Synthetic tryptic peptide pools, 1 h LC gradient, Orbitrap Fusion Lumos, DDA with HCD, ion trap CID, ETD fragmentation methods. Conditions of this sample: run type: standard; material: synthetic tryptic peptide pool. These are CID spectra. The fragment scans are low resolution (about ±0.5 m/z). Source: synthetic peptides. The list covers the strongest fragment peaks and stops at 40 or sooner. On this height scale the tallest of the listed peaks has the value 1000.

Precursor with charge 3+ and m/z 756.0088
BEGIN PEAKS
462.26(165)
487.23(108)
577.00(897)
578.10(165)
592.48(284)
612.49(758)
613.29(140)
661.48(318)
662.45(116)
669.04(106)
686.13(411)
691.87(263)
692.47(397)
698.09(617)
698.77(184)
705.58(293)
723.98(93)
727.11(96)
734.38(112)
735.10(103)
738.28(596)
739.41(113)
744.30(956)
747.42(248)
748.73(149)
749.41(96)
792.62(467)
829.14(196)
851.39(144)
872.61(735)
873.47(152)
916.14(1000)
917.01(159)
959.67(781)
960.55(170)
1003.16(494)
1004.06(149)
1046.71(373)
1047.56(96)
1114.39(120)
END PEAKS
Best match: SSSSSSC(+57.02)SSSVAPSQHLQPM(+15.99)AK
Estimated confidence: near certain
Calculated mass: 2265.0002 Da; Mass error: +1.9 ppm; Bond coverage: 12 of 21; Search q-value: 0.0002; Cleavage: one end was not made by the enzyme; Stretches of unproven order: S10-V11, P13-Q18, P19-K22
Identified fragments: y4 (462.26), y10(2+) (577.00), y11(2+) (612.49), y13(2+) (705.58), y14(2+) (748.73), y15(2+) (792.62), y16(2+) (872.61), y17(2+) (916.14), y18(2+) (959.67), y19(2+) (1003.16), y19(3+) (669.04), y20(2+) (1046.71), y20(3+) (698.09), y21(3+) (727.11), b12 (1114.39)